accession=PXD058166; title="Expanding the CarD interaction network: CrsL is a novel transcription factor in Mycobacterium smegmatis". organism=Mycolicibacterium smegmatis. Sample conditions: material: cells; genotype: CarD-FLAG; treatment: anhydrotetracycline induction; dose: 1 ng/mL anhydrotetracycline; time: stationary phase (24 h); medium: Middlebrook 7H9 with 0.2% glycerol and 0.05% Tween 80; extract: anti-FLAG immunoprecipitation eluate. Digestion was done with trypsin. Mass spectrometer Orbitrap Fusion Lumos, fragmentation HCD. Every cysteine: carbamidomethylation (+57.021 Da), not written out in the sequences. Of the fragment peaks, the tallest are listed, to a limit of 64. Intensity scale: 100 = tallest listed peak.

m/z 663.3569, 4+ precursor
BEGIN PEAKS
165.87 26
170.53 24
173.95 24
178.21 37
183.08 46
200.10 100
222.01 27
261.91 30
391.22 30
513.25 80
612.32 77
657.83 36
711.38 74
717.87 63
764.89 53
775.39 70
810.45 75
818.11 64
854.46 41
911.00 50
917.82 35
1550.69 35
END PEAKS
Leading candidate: AQPAYWLLEEAKQAQLVVVGSHGR
Certainty: strong, 90%
PTMs: none | Monoisotopic mass: 2649.4027 Da | Order not shown by the fragments: A1-Q2, P3-L7, E9-Q13, A14-L16, G20-R24
Ions assigned:
200.10,b2
513.25,y5
612.32,y6
810.45,y8
711.38,y7
764.89,b13^2
911.00,y17^2
183.08,b2-17
854.46,y16^2